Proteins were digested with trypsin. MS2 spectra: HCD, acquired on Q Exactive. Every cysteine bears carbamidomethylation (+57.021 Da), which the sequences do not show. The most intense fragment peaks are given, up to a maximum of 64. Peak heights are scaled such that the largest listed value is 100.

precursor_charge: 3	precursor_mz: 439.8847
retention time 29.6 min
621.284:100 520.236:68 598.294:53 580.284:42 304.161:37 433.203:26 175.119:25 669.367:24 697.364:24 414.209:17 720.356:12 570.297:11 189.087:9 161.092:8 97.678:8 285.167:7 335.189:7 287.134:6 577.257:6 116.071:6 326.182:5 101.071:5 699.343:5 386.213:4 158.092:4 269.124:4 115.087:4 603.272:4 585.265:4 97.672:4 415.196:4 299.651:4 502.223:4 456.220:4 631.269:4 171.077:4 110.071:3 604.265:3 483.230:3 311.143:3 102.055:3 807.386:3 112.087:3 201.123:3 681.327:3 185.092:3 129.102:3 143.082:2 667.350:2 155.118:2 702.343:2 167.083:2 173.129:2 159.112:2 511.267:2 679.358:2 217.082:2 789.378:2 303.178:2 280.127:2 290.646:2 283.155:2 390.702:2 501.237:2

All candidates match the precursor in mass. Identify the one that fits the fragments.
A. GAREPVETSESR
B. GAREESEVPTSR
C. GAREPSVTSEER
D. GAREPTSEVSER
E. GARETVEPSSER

Answer: C
Tally of matched b and y ions: 5 for A, 3 for B, 14 for C, 7 for D and 4 for E.

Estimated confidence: secure, 99%
Peaks accounted for:
175.12: y1
304.16: y2
433.20: y3
520.24: y4
621.28: y5
311.14: y5²⁺
720.36: y6
807.39: y7
285.17: b3
414.21: b4
511.27: b5
598.29: b6
299.65: b6²⁺
697.36: b7
158.09: y1-NH3
287.13: y2-NH3
415.20: y3-H2O
502.22: y4-H2O
603.27: y5-H2O
702.34: y6-H2O
789.38: y7-H2O
580.28: b6-H2O
290.65: b6-H2O²⁺
679.36: b7-H2O
390.70: b8-H2O²⁺
101.07: a2
386.21: a4
570.30: a6
669.37: a7
161.09: internal-TS-CO
167.08: internal-PS-H2O
171.08: internal-TS-H2O
173.13: internal-VT-CO
185.09: internal-PS
189.09: internal-TS
201.12: internal-VT
217.08: internal-SE
102.06: imm. E
112.09: imm. R-NH3